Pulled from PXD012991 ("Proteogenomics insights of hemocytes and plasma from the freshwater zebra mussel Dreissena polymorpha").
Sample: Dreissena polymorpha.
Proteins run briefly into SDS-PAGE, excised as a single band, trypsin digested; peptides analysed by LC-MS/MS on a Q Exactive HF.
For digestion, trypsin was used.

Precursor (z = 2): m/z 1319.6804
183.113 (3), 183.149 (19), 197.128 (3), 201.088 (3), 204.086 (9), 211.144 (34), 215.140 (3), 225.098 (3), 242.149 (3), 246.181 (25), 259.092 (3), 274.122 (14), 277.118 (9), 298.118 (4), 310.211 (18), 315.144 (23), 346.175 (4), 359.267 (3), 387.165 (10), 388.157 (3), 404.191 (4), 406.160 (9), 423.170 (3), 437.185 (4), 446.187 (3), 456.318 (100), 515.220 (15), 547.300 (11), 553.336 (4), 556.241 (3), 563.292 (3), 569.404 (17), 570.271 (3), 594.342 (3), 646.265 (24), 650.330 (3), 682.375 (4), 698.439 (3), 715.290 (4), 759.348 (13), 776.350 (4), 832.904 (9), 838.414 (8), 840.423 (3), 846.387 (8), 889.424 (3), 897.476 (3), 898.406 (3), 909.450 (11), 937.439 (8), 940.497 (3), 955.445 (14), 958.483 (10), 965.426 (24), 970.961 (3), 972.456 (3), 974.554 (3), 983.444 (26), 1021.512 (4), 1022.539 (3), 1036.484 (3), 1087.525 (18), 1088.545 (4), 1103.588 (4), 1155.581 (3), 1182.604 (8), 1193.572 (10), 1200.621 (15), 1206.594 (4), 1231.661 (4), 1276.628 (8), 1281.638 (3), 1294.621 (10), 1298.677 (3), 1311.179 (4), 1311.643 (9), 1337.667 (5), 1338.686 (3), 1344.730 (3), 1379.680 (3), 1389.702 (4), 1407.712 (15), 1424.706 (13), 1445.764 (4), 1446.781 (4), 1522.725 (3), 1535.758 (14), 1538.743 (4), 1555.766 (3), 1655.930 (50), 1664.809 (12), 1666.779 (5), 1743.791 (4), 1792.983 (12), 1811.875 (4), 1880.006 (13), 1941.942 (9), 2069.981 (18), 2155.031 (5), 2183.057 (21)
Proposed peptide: AEWQMLSHPLTLQEFEELPLVK 99%
Modified residues: none
Formula: C122H188N28O35S
Precursor mass error: -1.9 ppm
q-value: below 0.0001
From protein: Transglutaminase-like domain-containing protein (DPMN_165243, A0A9D4EVQ6)
Location: 213-234
Measured neutral mass: 2637.346 Da
Interpreted peaks: {"183.15": "int(PL-CO)", "197.13": "int(LT-H2O)", "201.09": "b2", "211.14": "int(PL)", "215.14": "int(LT)", "225.10": "int(SH)", "242.15": "int(LQ)", "246.18": "y2", "259.09": "int(EE)", "277.12": "int(EF)", "310.21": "int(PLV)", "315.14": "int(WQ)", "359.27": "y3", "387.17": "b3", "406.16": "int(EFE)", "446.19": "int(WQM)", "456.32": "y4", "515.22": "b4", "553.34": "int(PLTLQ)", "569.40": "y5", "646.27": "b5", "682.38": "int(PLTLQE)", "698.44": "y6", "759.35": "b6", "832.90": "b14 2+", "846.39": "b7", "940.50": "y16 2+", "955.45": "a8", "965.43": "b8-H2O", "970.96": "b16 2+", "974.55": "y8", "983.44": "b8", "1103.59": "y9", "1193.57": "b10", "1231.66": "y10", "1276.63": "b11-H2O", "1294.62": "b11", "1311.18": "precursor-NH3 2+", "1344.73": "y11", "1389.70": "b12-H2O", "1407.71": "b12", "1445.76": "y12", "1535.76": "b13", "1655.93": "y14", "1664.81": "b14", "1792.98": "y15", "1811.88": "b15", "1880.01": "y16", "2069.98": "b17", "2183.06": "b18"}